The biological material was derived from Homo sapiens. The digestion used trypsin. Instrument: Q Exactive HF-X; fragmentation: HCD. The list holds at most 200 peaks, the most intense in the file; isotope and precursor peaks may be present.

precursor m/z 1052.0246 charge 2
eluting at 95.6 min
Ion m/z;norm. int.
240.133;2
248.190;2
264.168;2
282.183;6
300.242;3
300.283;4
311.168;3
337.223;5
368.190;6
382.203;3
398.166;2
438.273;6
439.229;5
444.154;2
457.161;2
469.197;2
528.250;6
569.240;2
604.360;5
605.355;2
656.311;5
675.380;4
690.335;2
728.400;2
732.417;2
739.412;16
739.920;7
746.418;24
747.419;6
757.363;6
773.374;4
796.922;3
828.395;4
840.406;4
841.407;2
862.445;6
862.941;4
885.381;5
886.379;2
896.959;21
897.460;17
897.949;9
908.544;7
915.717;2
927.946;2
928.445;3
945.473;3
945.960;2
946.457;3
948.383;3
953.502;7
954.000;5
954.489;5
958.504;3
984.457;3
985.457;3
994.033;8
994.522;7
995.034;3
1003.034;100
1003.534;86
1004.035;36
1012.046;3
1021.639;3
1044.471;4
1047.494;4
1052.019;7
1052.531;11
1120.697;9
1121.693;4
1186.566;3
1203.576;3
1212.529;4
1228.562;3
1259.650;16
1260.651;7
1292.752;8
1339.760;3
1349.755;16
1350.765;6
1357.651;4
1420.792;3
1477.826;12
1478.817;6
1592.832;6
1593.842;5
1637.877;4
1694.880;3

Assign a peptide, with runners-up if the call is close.
VLS[+79.9663]MDGAGGDVLR[+6.0201]PPLAGC[+57.0215]K[+4.0251]
Posterior probability: 0.99

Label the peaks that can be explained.
b3-H3PO4 282.183 | y2 311.168 | y3 368.190 | y4 439.229 | b5-H3PO4 528.250 | b7-H3PO4 656.311 | y13(2+) 675.380 | y15(2+) 739.412 | y15(2+) isotope 739.920 | y7 746.418 | y7 isotope 747.419 | y16(2+) 796.922 | y17(2+) 862.445 | y17(2+) isotope 862.941 | b10-H3PO4 885.381 | b10-H3PO4 isotope 886.379 | b18(2+) 896.959 | b18(2+) isotope 897.460 | y8 908.544 | y18(2+) 945.960 | y18(2+) isotope 946.457 | y19-H3PO4(2+) 953.502 | y19-H3PO4(2+) isotope 954.000 | b11-H3PO4 984.457 | b11-H3PO4 isotope 985.457 | precursor-H3PO4(2+) 1003.034 | precursor-H3PO4(2+) isotope 1003.534 | precursor-H3PO4(2+) 2nd isotope 1004.035 | y9 1021.639 | precursor(2+) 1052.019 | y10 1120.697 | y10 isotope 1121.693 | b13-H3PO4 1259.650 | b13-H3PO4 isotope 1260.651 | y12 1292.752 | y13 1349.755 | y13 isotope 1350.765 | b13 1357.651 | y14 1420.792 | y15 1477.826 | y15 isotope 1478.817 | y16 1592.832 | y16 isotope 1593.842 | b17-H3PO4 1637.877 | b18-H3PO4 1694.880